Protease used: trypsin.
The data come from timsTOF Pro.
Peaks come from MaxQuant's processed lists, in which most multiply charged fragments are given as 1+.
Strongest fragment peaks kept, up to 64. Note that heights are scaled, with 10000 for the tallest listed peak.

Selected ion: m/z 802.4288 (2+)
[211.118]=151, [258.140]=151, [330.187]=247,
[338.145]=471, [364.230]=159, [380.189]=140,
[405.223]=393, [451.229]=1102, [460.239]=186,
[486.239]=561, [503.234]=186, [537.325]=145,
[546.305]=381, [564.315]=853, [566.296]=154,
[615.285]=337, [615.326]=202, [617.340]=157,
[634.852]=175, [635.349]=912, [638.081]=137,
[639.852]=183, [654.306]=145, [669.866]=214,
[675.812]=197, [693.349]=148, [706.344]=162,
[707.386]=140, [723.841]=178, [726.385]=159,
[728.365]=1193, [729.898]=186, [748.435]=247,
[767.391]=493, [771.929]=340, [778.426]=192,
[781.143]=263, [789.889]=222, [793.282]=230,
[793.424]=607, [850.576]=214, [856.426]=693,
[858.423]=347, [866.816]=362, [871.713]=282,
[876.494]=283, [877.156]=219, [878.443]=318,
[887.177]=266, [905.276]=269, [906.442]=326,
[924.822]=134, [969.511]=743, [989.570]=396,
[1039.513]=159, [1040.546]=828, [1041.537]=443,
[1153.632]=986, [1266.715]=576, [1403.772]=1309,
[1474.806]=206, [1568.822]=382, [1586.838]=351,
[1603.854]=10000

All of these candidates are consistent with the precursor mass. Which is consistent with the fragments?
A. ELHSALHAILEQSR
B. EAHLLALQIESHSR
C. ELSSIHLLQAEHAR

EAHLLALQIESHSR, option B. Number of matched b and y ions: 2 for A, 17 for B and 1 for C.

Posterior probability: 99%
Fragment ions: y4 at 486.239, y5 at 615.285, y6 at 728.365, y7 at 856.426, y8 at 969.511, y9 at 1040.546, y10 at 1153.632, y11 at 1266.715, y12 at 1403.772, y13 at 1474.806, b3 at 338.145, b4 at 451.229, b5 at 564.315, b6 at 635.349, b7 at 748.435, b8 at 876.494, b9 at 989.570, b5-H2O at 546.305, b6-H2O at 617.340, p-H2O 2+ at 793.424, p at 1603.854